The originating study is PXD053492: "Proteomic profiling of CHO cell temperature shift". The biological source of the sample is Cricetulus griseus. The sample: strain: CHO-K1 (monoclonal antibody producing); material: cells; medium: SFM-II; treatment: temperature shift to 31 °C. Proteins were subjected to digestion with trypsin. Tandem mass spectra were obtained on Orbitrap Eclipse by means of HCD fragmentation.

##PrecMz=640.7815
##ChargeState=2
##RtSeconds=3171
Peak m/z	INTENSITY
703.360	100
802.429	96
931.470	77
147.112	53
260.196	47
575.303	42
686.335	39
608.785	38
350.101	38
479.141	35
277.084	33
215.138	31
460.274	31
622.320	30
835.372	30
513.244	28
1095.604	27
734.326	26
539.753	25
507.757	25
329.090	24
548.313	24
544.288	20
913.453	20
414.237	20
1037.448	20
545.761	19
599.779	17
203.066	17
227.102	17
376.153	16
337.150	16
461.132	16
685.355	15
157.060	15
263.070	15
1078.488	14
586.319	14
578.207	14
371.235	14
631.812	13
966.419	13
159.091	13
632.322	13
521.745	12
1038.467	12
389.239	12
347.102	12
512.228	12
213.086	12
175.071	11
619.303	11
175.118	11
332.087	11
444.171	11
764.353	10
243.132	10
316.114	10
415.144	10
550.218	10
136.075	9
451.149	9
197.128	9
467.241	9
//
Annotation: 147.112: y1 +K | 260.196: y2 +L | 389.239: y3 +E | 460.274: y4 +A | 575.303: y5 +D | 703.360: y6 +Q | 802.429: y7 +V | 931.470: y8 +E | 539.753: y9²⁺ +M(+15.99) | 203.066: b2 +SD | 350.101: b3 +M(+15.99) | 479.141: b4 +E | 578.207: b5 +V | 685.355: y6-H2O | 686.335: y6-NH3 | 913.453: y8-H2O | 507.757: y9-CH4SO²⁺ | 332.087: b3-H2O | 415.144: b4-CH4SO | 461.132: b4-H2O | 175.071: a2 | 451.149: a4 | 550.218: a5 | 608.785: parent-CH4SO²⁺ | 215.138: EL-CO internal | 243.132: EL internal | 263.070: DM(+15.99) internal | 277.084: M(+15.99)E internal | 316.114: DAE internal | 376.153: M(+15.99)EV internal | 444.171: QDAE internal
Peptide: SDM(+15.99)EVQDAELK
Assignment confidence: 90%
Molecular formula: C51H85N13O23S; Explained intensity: 63%; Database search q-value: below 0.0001; Protein match: Proliferation-associated protein 2G4 (Pa2g4, G3HRK0); Residues: 345-355; Precursor neutral mass: 1279.548 Da